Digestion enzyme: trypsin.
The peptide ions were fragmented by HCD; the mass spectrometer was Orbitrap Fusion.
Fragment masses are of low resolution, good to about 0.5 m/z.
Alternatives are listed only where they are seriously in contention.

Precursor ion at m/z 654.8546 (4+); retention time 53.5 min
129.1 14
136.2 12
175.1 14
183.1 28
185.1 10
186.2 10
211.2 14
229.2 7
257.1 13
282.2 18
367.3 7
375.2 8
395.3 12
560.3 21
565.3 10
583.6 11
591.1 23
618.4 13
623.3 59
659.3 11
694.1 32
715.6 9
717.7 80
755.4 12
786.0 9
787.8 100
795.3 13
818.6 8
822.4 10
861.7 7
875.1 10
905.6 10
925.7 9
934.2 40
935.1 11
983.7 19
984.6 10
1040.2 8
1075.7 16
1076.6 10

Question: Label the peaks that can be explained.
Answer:
* 787.8 = y22+++
* 717.7 = y20+++
* 623.3 = y17+++
* 934.2 = y17++
* 694.1 = y19+++
* 591.1 = y9++
* 983.7 = y18++
* 1075.7 = y20++
* 129.1 = b2
* 175.1 = y1
* 257.1 = b3
* 755.4 = y21+++
* 136.2 = imm. Y
* 905.6 = y16++
* 818.6 = y14++
* 1040.2 = y19++
* 229.2 = a3
* 861.7 = y15++

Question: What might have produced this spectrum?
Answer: {"AGQPIALVGSSGGQGRPSLYFEIRR": "almost certain"}

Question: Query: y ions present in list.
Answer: y1, y9, y14, y15, y16, y17, y18, y19, y20, y21 and y22.

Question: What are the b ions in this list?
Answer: b2 and b3.